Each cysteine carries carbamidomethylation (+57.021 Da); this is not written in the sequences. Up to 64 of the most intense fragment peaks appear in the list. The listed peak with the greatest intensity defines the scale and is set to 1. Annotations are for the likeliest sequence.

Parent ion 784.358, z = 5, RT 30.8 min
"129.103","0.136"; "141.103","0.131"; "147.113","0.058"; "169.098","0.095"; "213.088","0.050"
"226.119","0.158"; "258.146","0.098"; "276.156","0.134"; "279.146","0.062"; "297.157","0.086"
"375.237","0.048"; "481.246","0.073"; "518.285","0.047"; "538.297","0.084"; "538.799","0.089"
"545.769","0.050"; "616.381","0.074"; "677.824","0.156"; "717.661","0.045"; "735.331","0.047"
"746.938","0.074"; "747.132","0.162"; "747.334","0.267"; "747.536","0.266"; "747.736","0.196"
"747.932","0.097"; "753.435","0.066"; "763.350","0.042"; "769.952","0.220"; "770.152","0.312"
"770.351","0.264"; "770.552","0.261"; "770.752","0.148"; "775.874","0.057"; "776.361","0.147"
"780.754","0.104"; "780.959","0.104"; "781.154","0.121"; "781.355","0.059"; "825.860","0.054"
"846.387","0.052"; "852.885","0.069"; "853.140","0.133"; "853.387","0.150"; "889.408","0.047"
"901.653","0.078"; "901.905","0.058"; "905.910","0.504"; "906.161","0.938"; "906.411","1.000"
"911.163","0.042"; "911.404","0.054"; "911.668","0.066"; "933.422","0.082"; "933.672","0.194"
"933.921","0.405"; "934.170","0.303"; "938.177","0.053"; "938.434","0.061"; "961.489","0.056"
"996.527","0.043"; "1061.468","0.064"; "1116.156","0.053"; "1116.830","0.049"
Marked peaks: 147.113 is y1; 276.156 is y2; 518.285 is y4; 961.489 is y8; 481.246 is y8++; 545.769 is y9++; 889.408 is y15++; 769.952 is y32^5; 169.098 is b2; 297.157 is b3; 129.103 is y1-H2O; 258.146 is y2-H2O; 279.146 is b3-H2O; 141.103 is a2; 780.754 is parent-NH3^5; 770.152 is y32^5 iso1; 770.351 is y32^5 iso2; 770.552 is y32^5 iso3; 780.959 is parent-NH3^5 iso1; 781.154 is parent-NH3^5 iso2; 781.355 is parent-NH3^5 iso3
Best match: APQPDVKEEEEEKEEEKDKGDEEEEGEEKLEEK at M+1, probability 0.90
Chemical formula: C161H254N40O73
Intensity explained: 27%
Backbone bonds with an ion: 9 of 32
Organism: Homo sapiens
Residues the ladder does not order: P4-D18, K19-E24, G26-K29, L30-E31

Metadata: organism=Homo sapiens. The data were collected using HCD fragmentation.